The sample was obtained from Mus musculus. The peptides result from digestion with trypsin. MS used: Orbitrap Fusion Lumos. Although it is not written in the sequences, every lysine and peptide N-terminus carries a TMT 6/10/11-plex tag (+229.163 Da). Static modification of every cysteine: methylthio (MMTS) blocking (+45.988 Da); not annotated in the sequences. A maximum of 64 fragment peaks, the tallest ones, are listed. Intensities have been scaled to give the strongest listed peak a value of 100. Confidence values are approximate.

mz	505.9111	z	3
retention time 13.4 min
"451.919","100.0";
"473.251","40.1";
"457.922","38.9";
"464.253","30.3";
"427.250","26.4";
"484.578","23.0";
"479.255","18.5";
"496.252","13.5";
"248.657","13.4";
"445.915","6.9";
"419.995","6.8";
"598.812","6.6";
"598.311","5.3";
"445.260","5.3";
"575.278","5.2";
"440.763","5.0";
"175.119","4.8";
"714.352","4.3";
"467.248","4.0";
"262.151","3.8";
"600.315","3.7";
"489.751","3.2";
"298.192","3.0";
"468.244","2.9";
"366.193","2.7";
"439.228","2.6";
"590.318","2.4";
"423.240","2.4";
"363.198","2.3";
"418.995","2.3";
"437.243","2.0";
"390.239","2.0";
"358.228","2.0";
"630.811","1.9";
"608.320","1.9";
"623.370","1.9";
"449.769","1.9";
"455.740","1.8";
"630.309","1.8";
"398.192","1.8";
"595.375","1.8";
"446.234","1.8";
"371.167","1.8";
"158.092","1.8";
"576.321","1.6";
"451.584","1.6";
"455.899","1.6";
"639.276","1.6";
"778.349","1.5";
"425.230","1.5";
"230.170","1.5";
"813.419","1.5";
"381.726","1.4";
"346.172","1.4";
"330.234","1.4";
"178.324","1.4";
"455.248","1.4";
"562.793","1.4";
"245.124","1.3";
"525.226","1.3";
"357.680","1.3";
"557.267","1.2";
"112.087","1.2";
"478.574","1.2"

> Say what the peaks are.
{"175.119": "y1", "262.151": "y2", "363.198": "y3", "639.276": "y5", "398.192": "y6(2+)", "496.252": "y8(2+)", "358.228": "b2", "525.226": "b3", "439.228": "b6(2+)", "158.092": "y1-NH3", "245.124": "y2-NH3", "346.172": "y3-NH3", "446.234": "y4-CH4SO", "575.278": "y5-CH4SO", "778.349": "y6-NH3", "366.193": "y6-CH4SO(2+)", "464.253": "y8-CH4SO(2+)", "427.250": "b3-H3PO4", "623.370": "b5-H3PO4", "390.239": "b6-H3PO4(2+)", "330.234": "a2", "473.251": "precursor-H3PO4(3+)", "484.578": "precursor-CH4SO(3+)", "112.087": "R-NH3 immonium", "230.170": "whole tag"}

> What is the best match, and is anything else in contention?
GAS(ph)PVREM(ox)TSR
ID confidence: 0.99

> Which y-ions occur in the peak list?
y1, y2, y3, y5, y6 and y8.

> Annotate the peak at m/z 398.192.
At m/z 398.192 the ion is y6(2+), which denotes the last 6 residues (REMTSR), charge 2+.